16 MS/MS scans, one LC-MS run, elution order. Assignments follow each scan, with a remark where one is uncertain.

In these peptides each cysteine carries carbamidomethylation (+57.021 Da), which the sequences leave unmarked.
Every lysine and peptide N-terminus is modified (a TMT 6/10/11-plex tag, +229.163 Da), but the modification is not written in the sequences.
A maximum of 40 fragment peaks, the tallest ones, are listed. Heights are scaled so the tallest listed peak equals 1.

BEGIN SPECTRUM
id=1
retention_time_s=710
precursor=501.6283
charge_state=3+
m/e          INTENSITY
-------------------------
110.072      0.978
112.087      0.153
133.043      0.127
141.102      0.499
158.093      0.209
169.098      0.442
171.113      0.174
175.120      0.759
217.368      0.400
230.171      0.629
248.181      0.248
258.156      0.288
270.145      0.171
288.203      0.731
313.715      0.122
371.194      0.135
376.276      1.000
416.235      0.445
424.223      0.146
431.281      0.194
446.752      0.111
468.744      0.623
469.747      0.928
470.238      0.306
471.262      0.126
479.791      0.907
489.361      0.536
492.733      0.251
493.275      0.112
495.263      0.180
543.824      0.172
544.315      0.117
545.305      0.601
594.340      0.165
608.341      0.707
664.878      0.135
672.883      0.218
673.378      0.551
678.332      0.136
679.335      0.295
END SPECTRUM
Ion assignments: 175.120 = y1; 288.203 = y2; 545.305 = y4; 479.791 = b4 2+; 543.824 = b5 2+; 608.341 = b6 2+; 664.878 = b7 2+; 158.093 = y1-NH3; 371.194 = internal-QEL; 112.087 = R-NH3 immonium; 230.171 = tag ion
Likeliest peptide: KQQN[+0.9840]QELR (0.90)
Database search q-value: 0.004

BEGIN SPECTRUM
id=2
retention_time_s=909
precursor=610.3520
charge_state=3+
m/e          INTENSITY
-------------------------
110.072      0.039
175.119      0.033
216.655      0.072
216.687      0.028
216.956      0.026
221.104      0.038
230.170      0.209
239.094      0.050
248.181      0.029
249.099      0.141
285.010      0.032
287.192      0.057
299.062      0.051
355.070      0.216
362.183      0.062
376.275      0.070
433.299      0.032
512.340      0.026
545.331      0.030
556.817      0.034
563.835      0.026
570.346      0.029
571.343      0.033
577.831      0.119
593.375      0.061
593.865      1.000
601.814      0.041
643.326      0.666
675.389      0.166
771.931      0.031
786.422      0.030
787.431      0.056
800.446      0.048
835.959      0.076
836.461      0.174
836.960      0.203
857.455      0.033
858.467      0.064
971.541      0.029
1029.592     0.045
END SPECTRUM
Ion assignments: 376.275 = y1; 675.389 = y4; 593.865 = y7 2+; 771.931 = y11 2+; 287.192 = b1; 643.326 = b5; 577.831 = b8 2+; 512.340 = internal-PGK; 230.170 = tag ion
Likeliest peptide: GPSGDPGKP[+15.9949]GEK (0.40); alternatively none of these (0.60)

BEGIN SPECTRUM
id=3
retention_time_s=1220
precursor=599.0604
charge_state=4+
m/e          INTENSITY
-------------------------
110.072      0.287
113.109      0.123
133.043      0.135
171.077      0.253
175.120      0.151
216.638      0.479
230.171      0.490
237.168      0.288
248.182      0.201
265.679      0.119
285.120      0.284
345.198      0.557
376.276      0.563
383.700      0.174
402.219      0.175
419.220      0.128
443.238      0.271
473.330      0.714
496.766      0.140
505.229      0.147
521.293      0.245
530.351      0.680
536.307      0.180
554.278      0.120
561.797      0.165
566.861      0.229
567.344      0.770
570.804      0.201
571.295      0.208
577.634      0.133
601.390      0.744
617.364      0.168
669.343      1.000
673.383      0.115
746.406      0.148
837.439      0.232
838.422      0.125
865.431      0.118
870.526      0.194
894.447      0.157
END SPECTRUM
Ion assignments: 376.276 = y1; 473.330 = y2; 237.168 = y2 2+; 530.351 = y3; 265.679 = y3 2+; 601.390 = y4; 870.526 = y7; 345.198 = b1; 402.219 = b2; 669.343 = b5; 837.439 = b7; 894.447 = b8; 171.077 = internal-P[+15.9949]G; 285.120 = internal-P[+15.9949]GN; 230.171 = tag ion
Likeliest peptide: DGPP[+15.9949]GPAGNSGSP[+15.9949]GNP[+15.9949]GVAGPK (0.70); alternatively none of these (0.30)

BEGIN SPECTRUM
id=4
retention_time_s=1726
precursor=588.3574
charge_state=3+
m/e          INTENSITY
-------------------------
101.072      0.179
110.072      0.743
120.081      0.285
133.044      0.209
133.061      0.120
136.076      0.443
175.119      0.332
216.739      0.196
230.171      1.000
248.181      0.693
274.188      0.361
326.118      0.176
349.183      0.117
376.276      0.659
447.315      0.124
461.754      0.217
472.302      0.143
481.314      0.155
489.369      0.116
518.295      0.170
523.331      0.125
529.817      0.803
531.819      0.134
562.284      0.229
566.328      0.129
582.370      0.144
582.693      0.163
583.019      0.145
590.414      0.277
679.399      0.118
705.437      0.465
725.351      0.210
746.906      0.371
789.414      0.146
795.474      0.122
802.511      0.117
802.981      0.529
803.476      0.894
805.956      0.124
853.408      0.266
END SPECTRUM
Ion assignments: 376.276 = y1; 489.369 = y2; 590.414 = y3; 705.437 = y4; 472.302 = b4 2+; 529.817 = b5 2+; 230.171 = tag ion
Likeliest peptide: LNKEN[+0.9840]DTLK (0.95)
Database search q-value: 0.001

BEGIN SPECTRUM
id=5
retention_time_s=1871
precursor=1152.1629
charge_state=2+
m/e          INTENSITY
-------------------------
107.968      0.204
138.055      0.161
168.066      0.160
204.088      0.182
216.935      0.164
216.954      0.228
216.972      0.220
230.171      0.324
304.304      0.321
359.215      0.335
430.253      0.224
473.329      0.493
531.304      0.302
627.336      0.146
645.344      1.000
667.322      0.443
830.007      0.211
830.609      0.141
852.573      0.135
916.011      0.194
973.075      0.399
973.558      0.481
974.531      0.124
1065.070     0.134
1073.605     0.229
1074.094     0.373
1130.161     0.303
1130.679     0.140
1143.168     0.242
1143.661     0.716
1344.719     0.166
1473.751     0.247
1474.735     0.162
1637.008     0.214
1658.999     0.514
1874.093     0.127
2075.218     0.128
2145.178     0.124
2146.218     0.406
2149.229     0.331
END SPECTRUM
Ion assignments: 473.329 = y2; 1658.999 = y10; 830.007 = y10 2+; 1874.093 = y12; 973.075 = y13 2+; 359.215 = b1; 430.253 = b2; 531.304 = b3; 645.344 = b4; 1344.719 = b10; 1473.751 = b11; 916.011 = b12 2+; 627.336 = b4-H2O; 1143.168 = precursor-H2O 2+; 1143.661 = precursor-NH3 2+; 230.171 = tag ion
Likeliest peptide: EATNPPIIQEEKPK with a sodium ion in place of a proton (+21.982 Da) (unlocalised) (0.90)

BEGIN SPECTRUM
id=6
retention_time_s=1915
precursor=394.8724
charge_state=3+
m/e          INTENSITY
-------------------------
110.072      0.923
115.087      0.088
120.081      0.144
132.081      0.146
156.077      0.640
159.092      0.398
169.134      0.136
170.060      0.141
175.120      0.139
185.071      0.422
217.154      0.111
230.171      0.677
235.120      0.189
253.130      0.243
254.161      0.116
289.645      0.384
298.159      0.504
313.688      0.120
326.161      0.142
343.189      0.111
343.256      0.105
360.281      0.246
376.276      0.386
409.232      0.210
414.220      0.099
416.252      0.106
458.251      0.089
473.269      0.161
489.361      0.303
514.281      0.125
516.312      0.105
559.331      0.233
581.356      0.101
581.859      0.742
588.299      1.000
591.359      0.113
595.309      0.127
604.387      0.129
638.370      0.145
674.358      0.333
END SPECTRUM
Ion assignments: 156.077 = y1; 253.130 = y2; 409.232 = y3; 595.309 = y4; 298.159 = y4 2+; 416.252 = b1; 473.269 = b2; 588.299 = b3; 235.120 = y2-H2O; 289.645 = y4-NH3 2+; 254.161 = internal-RP; 343.189 = internal-WR; 110.072 = H immonium; 159.092 = W immonium; 230.171 = tag ion
Likeliest peptide: WGDWRPH (0.99)
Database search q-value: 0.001

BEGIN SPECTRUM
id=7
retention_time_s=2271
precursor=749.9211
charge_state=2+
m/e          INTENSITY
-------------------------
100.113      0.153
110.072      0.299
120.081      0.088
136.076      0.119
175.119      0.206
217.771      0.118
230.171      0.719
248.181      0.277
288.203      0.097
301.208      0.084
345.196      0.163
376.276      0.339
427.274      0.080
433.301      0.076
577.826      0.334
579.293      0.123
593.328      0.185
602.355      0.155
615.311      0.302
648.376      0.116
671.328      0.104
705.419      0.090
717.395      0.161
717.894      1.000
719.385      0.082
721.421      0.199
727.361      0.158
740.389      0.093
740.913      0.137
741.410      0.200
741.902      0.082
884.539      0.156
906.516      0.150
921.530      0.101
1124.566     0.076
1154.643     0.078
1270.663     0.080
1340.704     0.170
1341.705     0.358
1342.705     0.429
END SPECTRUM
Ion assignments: 376.276 = y1; 433.301 = y2; 593.328 = y3; 1154.643 = y8; 577.826 = y8 2+; 345.196 = b1; 906.516 = b6; 740.913 = precursor-H2O 2+; 741.410 = precursor-NH3 2+; 230.171 = tag ion
Likeliest peptide: DVIIVDCGK and a sodium ion in place of a proton (+21.982 Da), position not fixed by the fragments (0.90)

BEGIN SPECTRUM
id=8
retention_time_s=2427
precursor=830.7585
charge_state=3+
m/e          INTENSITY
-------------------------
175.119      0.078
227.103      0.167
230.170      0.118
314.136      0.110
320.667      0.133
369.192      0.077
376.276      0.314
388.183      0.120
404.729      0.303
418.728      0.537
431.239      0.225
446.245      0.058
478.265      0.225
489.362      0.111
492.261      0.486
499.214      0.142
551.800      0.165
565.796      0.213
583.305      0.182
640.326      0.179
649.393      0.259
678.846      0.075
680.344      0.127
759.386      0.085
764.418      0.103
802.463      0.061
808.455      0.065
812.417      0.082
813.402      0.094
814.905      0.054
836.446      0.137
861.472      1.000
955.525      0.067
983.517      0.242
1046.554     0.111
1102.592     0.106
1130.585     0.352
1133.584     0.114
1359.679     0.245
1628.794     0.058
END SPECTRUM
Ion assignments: 376.276 = y1; 489.362 = y2; 649.393 = y3; 764.418 = y4; 861.472 = y5; 431.239 = y5 2+; 1046.554 = y7; 1133.584 = y8; 1359.679 = y10; 680.344 = y10 2+; 446.245 = b2; 583.305 = b3; 640.326 = b4; 320.667 = b4 2+; 369.192 = b5 2+; 836.446 = b6; 418.728 = b6 2+; 983.517 = b7; 492.261 = b7 2+; 1130.585 = b8; 565.796 = b8 2+; 678.846 = b10 2+; 1628.794 = b13; 814.905 = b13 2+; 808.455 = a6; 955.525 = a7; 1102.592 = a8; 227.103 = internal-PE; 314.136 = internal-PES; 499.214 = internal-PESGQ; 230.170 = tag ion
Likeliest peptide: SEHGPVFFPESGQPDCLK as its M+1 isotope (0.99)
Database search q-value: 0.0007

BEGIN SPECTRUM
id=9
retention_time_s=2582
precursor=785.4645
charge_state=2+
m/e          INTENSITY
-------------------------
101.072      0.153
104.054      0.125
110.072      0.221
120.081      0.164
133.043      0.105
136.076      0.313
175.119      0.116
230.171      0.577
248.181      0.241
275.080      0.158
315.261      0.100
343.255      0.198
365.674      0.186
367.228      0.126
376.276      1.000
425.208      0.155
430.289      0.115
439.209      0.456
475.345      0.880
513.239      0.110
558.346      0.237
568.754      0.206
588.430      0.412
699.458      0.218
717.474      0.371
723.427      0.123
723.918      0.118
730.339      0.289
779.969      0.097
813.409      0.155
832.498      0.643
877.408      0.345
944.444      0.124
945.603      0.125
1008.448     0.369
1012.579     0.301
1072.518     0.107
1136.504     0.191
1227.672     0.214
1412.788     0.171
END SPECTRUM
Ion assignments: 175.119 = y1; 699.458 = y7; 1012.579 = y10; 1227.672 = y12; 343.255 = b1; 430.289 = b2; 558.346 = b3; 315.261 = a1; 101.072 = Q immonium; 230.171 = tag ion
Likeliest peptide: LSQPSEGLLLAGR (0.75); alternatively none of these (0.25)

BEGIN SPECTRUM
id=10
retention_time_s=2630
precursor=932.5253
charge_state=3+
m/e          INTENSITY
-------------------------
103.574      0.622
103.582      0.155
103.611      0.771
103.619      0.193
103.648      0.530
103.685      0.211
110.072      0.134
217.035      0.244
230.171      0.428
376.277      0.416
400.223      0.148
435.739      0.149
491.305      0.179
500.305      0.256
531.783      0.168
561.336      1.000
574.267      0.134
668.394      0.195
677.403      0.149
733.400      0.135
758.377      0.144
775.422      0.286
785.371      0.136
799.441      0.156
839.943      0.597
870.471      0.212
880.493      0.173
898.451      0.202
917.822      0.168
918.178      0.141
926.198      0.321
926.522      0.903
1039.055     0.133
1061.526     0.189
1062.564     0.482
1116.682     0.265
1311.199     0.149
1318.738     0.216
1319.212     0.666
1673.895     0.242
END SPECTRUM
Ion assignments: 376.277 = y1; 561.336 = y7 2+; 775.422 = y11 2+; 839.943 = y12 2+; 1039.055 = y16 2+; 1116.682 = b6; 1673.895 = b11; 926.198 = precursor-H2O 3+; 926.522 = precursor-NH3 3+; 230.171 = tag ion
Likeliest peptide: MKGLIDEANQDFTNRINK as its M+1 isotope (0.75); alternatively none of these (0.25)

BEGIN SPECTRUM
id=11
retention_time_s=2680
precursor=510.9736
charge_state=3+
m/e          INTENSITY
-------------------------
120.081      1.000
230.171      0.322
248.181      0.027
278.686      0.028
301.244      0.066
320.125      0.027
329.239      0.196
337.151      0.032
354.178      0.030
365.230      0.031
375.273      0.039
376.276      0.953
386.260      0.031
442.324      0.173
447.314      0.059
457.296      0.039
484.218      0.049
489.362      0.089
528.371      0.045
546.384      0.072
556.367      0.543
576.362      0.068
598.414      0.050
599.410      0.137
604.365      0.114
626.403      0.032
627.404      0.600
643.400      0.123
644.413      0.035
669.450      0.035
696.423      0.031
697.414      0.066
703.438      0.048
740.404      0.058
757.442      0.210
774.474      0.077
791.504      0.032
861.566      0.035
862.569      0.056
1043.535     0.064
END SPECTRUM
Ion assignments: 376.276 = y1; 489.362 = y2; 546.384 = y3; 643.400 = y4; 757.442 = y5; 329.239 = b1; 442.324 = b2; 556.367 = b3; 627.404 = b4; 774.474 = b5; 301.244 = a1; 528.371 = a3; 599.410 = a4; 120.081 = F immonium; 230.171 = tag ion
Likeliest peptide: VINAFND[-18.0106]GLK (0.90)
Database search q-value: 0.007

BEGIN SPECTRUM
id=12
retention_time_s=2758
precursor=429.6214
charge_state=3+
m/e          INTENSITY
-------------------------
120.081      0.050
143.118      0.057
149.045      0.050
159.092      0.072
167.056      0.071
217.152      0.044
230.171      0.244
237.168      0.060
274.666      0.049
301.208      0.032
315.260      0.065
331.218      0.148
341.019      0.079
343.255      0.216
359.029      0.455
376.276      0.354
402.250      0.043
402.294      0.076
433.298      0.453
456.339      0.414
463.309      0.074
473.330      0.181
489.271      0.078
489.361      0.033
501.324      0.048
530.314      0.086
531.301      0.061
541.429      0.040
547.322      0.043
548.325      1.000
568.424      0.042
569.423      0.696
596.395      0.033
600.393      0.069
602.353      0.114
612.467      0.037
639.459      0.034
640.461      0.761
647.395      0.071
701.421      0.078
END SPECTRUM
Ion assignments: 376.276 = y1; 433.298 = y2; 217.152 = y2 2+; 548.325 = y3; 274.666 = y3 2+; 647.395 = y4; 343.255 = b1; 456.339 = b2; 569.423 = b3; 640.461 = b4; 530.314 = y3-H2O; 531.301 = y3-NH3; 315.260 = a1; 541.429 = a3; 612.467 = a4; 230.171 = tag ion
Likeliest peptide: ILLAVN[+0.9840]GK (0.85); alternatively IILAVN[+0.9840]GK (0.10)
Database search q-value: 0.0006

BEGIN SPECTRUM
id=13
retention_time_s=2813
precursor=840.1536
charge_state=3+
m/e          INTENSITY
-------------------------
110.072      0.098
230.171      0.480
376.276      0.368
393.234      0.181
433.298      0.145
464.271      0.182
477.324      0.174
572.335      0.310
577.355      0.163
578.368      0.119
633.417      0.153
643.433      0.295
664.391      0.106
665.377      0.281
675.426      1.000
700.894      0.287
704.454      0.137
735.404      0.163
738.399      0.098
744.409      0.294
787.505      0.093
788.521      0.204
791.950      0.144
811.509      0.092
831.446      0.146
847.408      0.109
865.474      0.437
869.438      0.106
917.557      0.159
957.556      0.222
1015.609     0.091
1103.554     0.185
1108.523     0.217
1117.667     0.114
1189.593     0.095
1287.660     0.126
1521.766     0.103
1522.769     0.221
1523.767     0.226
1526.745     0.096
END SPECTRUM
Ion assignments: 376.276 = y1; 477.324 = y2; 578.368 = y3; 675.426 = y4; 788.521 = y5; 917.557 = y6; 1117.667 = y8; 787.505 = b3; 1015.609 = b5; 572.335 = b6 2+; 665.377 = b7 2+; 700.894 = b8 2+; 744.409 = b9 2+; 865.474 = b11 2+; 735.404 = b9-H2O 2+; 791.950 = b10-H2O 2+; 230.171 = tag ion
Likeliest peptide: KAEPMQWASLELPTTK as its M+1 isotope (0.99)
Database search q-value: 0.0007

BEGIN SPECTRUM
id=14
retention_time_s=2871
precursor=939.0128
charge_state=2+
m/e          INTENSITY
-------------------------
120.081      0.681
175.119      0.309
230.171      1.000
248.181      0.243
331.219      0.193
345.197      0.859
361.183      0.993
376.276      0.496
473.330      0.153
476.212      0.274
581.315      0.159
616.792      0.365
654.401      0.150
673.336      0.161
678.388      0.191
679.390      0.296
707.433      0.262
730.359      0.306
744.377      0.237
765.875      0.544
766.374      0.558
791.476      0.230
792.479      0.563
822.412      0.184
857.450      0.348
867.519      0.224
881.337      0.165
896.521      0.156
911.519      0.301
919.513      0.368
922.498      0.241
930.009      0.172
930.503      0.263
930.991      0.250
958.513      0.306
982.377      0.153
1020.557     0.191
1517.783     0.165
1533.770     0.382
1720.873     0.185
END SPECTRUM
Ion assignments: 376.276 = y1; 707.433 = y3; 919.513 = y5; 1020.557 = y6; 331.219 = b1; 581.315 = b3; 744.377 = b4; 958.513 = b6; 930.009 = precursor-H2O 2+; 930.503 = precursor-NH3 2+; 230.171 = tag ion
Likeliest peptide: TYSYLTPDLW[+31.9898]K (0.90)
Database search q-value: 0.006

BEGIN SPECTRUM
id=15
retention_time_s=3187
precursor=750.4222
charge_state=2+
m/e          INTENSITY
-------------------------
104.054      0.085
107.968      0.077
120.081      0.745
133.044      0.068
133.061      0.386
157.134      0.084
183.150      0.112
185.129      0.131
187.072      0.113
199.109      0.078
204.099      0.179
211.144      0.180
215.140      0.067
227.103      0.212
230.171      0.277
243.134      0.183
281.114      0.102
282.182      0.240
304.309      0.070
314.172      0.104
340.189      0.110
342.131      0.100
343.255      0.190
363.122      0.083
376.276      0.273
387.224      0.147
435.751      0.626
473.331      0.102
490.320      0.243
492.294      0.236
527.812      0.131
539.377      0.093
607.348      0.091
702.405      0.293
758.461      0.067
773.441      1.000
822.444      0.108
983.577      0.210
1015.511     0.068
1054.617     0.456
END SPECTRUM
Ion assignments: 133.061 = y1; 204.099 = y2; 343.255 = b1; 490.320 = b2; 702.405 = b4; 773.441 = b5; 983.577 = b7; 1054.617 = b8; 187.072 = y2-NH3; 157.134 = internal-LA-CO; 183.150 = internal-PL-CO; 185.129 = internal-LA; 211.144 = internal-PL; 215.140 = internal-LE-CO; 243.134 = internal-LE; 282.182 = internal-APL; 314.172 = internal-ALE; 120.081 = F immonium; 230.171 = tag ion
Likeliest peptide: LFPDAPLALEAN (0.99)
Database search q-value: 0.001

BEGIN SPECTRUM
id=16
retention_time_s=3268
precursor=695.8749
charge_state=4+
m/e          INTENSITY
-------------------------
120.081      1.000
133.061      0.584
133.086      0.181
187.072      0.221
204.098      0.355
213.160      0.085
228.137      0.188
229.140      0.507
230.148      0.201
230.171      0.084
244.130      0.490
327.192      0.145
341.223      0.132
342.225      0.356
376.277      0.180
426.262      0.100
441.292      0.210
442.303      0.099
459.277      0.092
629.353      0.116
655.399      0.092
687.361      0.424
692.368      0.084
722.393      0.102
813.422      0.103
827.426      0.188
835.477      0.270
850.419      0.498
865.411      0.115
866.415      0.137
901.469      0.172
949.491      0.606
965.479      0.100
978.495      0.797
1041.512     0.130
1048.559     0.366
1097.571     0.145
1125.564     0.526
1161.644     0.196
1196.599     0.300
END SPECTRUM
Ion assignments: 376.277 = y1; 827.426 = y14 2+; 459.277 = b3; 655.399 = b5; 901.469 = b7; 230.171 = tag ion
Likeliest peptide: SAAPVMDLLGLDAPVACSIANSK with a sodium ion in place of a proton (+21.982 Da); the site is not settled (0.40); alternatively none of these (0.60)

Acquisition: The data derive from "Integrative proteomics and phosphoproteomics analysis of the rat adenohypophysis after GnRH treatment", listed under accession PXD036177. Organism: Rattus norvegicus. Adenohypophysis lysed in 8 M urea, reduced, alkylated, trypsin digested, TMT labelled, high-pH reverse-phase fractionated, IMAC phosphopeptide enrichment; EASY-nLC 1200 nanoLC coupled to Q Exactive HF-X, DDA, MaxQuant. Experimental condition: material: adenohypophysis; multiplexed conditions: negative control and GnRH (gonadorelin) treated. Cleaved with trypsin. Dissociation method: HCD.